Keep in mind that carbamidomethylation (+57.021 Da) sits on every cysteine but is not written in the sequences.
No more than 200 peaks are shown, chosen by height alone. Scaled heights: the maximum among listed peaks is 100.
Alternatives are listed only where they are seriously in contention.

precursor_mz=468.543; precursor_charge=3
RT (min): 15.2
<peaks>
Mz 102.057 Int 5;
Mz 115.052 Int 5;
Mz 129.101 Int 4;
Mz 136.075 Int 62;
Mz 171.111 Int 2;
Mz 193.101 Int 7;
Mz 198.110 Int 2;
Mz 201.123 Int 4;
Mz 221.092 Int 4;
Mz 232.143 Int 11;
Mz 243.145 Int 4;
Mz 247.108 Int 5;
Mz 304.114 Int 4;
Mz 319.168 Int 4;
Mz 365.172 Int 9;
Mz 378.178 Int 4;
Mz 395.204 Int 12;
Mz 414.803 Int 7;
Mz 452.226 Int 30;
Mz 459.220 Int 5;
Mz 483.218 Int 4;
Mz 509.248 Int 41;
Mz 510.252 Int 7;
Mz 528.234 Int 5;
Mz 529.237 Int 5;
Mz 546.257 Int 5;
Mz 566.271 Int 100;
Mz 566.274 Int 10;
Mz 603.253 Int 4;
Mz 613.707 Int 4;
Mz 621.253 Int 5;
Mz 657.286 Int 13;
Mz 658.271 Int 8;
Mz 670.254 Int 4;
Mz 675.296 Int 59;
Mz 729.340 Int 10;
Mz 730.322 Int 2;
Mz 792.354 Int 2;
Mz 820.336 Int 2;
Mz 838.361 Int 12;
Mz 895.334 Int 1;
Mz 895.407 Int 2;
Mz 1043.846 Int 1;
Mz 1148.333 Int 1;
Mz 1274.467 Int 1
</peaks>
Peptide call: KNESSEYGGGYGR - 0.99
Backbone bonds with an ion: 9 of 12 | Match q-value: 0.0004 | Species: Cicer arietinum | Order taken from the database: K1-N2, E3-S4, G12-R13
Explained peaks: {"102.057": "E immonium", "115.052": "internal-GG", "136.075": "Y immonium", "198.110": "y3++", "221.092": "internal-YG", "232.143": "y2", "243.145": "b2", "304.114": "internal-ESS", "365.172": "y7++", "378.178": "y3-NH3", "395.204": "y3", "452.226": "y4", "459.220": "b4", "509.248": "y5", "510.252": "y5 13C", "528.234": "b5-H2O", "546.257": "b5", "566.271": "y6", "657.286": "b6-H2O", "658.271": "b6-NH3", "675.296": "b6", "729.340": "y7", "838.361": "b7"}

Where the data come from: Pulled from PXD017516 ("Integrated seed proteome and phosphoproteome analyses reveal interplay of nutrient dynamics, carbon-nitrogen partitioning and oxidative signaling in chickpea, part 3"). Biological source: Cicer arietinum. Digest: trypsin. Measured on TripleTOF 6600.